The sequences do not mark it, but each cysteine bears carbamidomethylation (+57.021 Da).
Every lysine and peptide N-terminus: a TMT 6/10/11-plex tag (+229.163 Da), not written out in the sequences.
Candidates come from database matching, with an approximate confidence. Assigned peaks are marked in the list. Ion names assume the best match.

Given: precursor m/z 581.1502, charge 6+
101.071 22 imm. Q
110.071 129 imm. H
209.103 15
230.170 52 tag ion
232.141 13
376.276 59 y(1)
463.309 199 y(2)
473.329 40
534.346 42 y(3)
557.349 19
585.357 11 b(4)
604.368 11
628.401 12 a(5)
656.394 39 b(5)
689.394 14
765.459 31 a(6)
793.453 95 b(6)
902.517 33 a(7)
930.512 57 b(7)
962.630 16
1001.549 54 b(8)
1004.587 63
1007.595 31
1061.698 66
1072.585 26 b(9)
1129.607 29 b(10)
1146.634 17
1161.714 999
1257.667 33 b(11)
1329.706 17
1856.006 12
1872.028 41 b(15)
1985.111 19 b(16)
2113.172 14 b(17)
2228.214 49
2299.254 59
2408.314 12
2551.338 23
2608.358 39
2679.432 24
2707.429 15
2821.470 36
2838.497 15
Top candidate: LGQGAHHAAGQAGKELQNAHN[+0.9840]GVNQASK (50%); else LGQGAHHAAGQAGKELQN[+0.9840]AHNGVNQASK (35%); else LGQGAHHAAGQAGKELQNAHNGVN[+0.9840]QASK (10%)
Too few site-determining ions to place the modification firmly.
Source protein: Suprabasin (SBSN, Q6UWP8); Organism: Homo sapiens

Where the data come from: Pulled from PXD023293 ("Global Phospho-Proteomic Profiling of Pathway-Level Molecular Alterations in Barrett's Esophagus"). Taxon: Homo sapiens. Recorded for this sample: material: esophageal biopsy; multiplexed: Barrett's esophagus, paired adjacent normal and non-Barrett's control biopsies. The sample was digested using trypsin. Acquisition instrument: Q Exactive HF-X. Note that fragments of known charge are reported as if singly charged.